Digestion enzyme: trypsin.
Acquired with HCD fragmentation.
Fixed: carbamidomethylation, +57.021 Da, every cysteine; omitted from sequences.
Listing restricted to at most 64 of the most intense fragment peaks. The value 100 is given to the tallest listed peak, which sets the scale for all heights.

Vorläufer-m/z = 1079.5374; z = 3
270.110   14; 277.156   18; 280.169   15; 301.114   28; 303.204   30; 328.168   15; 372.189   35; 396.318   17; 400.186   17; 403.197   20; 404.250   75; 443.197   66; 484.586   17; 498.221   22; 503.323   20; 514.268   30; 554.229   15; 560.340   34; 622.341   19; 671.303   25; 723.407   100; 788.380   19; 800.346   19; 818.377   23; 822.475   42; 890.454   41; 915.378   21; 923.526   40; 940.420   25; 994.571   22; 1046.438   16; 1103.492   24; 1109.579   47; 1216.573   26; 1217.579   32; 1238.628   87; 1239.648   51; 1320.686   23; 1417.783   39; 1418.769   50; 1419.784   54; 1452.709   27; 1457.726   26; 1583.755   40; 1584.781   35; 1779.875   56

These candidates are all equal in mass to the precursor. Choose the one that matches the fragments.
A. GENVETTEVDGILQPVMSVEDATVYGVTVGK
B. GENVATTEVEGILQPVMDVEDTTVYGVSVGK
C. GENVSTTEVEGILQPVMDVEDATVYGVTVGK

C (GENVSTTEVEGILQPVMDVEDATVYGVTVGK). Matched b and y ions by option: 12 for A, 3 for B and 19 for C.

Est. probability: 99%
Peak labels:
m/z 301.114: b(3)
m/z 303.204: y(3)
m/z 328.168: internal-PVM
m/z 372.189: a(4)
m/z 400.186: b(4)
m/z 404.250: y(4)
m/z 443.197: internal-PVMD
m/z 503.323: y(5)
m/z 560.340: y(6)
m/z 671.303: b(7)-H2O
m/z 723.407: y(7)
m/z 800.346: b(8)-H2O
m/z 822.475: y(8)
m/z 890.454: y(17)++
m/z 923.526: y(9)
m/z 994.571: y(10)
m/z 1103.492: b(11)
m/z 1109.579: y(11)
m/z 1216.573: b(12)
m/z 1217.579: b(12) iso1
m/z 1238.628: y(12)
m/z 1320.686: y(13)-NH3
m/z 1452.709: y(14)
m/z 1457.726: b(14)
m/z 1583.755: y(15)
m/z 1779.875: y(17)